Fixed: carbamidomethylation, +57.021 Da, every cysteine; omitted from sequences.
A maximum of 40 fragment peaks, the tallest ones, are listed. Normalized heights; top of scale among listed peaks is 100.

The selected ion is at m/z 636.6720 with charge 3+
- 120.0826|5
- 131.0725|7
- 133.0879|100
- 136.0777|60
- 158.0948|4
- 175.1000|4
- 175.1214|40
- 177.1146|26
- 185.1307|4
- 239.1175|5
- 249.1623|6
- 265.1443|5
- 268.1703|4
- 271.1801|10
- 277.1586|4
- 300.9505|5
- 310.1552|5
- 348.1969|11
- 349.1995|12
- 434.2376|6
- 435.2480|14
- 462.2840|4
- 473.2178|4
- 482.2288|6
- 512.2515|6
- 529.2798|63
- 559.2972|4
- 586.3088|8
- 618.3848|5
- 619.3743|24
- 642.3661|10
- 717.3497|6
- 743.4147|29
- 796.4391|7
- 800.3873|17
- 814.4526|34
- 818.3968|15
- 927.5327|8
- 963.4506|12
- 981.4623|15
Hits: {"THAYLMTYIATLPQER": "very high"}
Modifications: none | Formula: C86H134N22O25S | Calculated monoisotopic mass: 1906.9611 Da | Matched intensity: 63% | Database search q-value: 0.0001 | Protein match: N-acetyldiaminopimelate deacetylase (CKN69_12905, A0A7Z8CWR7) | Protein positions: 28-43 | Residues the ladder does not order: T1-H2, P13-E15
Matched peaks:
- 120.0826|5 n/a
- 131.0725|7 n/a
- 133.0879|100 n/a
- 136.0777|60 imm Y
- 158.0948|4 y1-17
- 175.1000|4 n/a
- 175.1214|40 y1
- 177.1146|26 n/a
- 185.1307|4 internal IA
- 239.1175|5 b2
- 249.1623|6 internal YL-28
- 265.1443|5 y4^2
- 268.1703|4 n/a
- 271.1801|10 n/a
- 277.1586|4 internal YL
- 300.9505|5 n/a
- 310.1552|5 b3
- 348.1969|11 internal AYL
- 349.1995|12 n/a
- 434.2376|6 n/a
- 435.2480|14 n/a
- 462.2840|4 n/a
- 473.2178|4 b4
- 482.2288|6 b8-18^2
- 512.2515|6 y4-17
- 529.2798|63 y4
- 559.2972|4 n/a
- 586.3088|8 b5
- 618.3848|5 n/a
- 619.3743|24 n/a
- 642.3661|10 y5
- 717.3497|6 b6
- 743.4147|29 y6
- 796.4391|7 y7-18
- 800.3873|17 b7-18
- 814.4526|34 y7
- 818.3968|15 b7
- 927.5327|8 y8
- 963.4506|12 b8-18
- 981.4623|15 b8

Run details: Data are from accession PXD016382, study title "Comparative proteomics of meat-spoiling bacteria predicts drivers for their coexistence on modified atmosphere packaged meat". The sample: material: bacterial cells; medium: meat simulation medium; time: exponential growth phase. Protease: trypsin. Tandem mass spectra were obtained on Q Exactive HF-X by means of HCD fragmentation.